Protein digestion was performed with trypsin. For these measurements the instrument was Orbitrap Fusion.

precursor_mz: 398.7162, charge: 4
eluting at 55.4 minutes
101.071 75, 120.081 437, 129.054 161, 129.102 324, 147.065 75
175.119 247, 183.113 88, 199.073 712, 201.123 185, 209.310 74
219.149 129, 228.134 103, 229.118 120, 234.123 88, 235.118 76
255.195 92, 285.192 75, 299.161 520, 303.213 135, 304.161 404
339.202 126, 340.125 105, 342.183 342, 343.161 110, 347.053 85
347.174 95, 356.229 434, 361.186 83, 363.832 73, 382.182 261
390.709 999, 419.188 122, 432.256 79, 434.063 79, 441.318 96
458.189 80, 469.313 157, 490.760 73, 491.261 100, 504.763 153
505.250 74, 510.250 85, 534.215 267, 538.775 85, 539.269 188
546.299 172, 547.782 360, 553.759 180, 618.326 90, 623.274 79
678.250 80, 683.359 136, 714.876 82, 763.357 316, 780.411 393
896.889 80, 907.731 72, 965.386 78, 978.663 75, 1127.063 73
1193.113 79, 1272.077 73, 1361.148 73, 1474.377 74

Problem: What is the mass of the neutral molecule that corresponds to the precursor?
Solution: Multiplying (m/z − 1.00728) by 4 gives a neutral mass of 1590.836 Da.

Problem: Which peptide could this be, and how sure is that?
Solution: KGVAINFVTKDDER - secure

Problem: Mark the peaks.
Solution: {"Imm-F": 120.08, "y1": 175.12, "internal GVA": 228.13, "b3": 285.19, "y2": 304.16, "b4-NH3": 339.20, "b4": 356.23, "internal NFV": 361.19, "y6++": 382.18, "y3": 419.19, "a5": 441.32, "b5": 469.31, "y8++": 505.25, "y4": 534.22, "y9-NH3++": 553.76, "y6": 763.36}
Likely also present: GALDGGLDIPHNEKR, 4+, precursor 398.71. Ions: y2 303.21, y3 432.26, y4 546.30, y5 683.36, y6 780.41